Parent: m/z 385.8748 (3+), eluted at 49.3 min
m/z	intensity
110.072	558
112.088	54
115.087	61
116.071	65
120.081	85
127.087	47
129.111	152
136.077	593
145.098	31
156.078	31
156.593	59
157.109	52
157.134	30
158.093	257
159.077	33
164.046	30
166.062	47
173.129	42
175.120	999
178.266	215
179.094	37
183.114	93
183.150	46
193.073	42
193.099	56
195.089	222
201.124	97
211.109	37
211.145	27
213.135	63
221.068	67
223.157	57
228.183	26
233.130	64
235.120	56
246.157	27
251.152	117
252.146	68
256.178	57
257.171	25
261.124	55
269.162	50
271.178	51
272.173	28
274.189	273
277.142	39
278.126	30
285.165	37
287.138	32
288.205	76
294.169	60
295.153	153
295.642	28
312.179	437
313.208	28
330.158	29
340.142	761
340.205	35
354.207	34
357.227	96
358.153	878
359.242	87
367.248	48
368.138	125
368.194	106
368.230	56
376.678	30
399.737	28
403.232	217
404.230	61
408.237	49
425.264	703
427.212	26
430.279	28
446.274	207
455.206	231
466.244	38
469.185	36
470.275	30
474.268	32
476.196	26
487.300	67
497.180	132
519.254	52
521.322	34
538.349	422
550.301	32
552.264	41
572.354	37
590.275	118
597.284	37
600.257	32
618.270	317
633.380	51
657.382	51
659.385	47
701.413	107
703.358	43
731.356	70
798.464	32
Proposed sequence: HGYPYLIHR
Conf.: very high, 99%
Elemental formula: C55H78N16O12
Calculated mass: 1154.5985 Da
Mass error: +3.5 ppm
Matched intensity: 65%
From protein: Probable phosphoketolase (RHE_CH03442, Q2K4N7)
Precursor neutral mass: 1154.603 Da
Stretches of unproven order: H1-G2
Assigned peaks:
y1: 175.120
y2: 312.179
y2(2+): 156.593
y3: 425.264
y3(2+): 213.135
y4: 538.349
y5: 701.413
y6: 798.464
y6(2+): 399.737
b2: 195.089
b3: 358.153
b4: 455.206
b5: 618.270
b6: 731.356
y1-H2O: 157.109
y1-NH3: 158.093
y2-H2O: 294.169
y2-NH3: 295.153
y3-NH3: 408.237
y4-NH3: 521.322
b3-H2O: 340.142
b5-H2O: 600.257
a3: 330.158
a4: 427.212
a5: 590.275
a6: 703.358
internal IH-CO: 223.157
internal YP-CO: 233.130
internal IH: 251.152
internal YP: 261.124
immonium H: 110.072
immonium R-NH3: 112.088
immonium Y: 136.077

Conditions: The analysed material came from Rhizobium etli CFN 42. The proteins had been digested by trypsin. How were the spectra acquired? On LTQ, using HCD.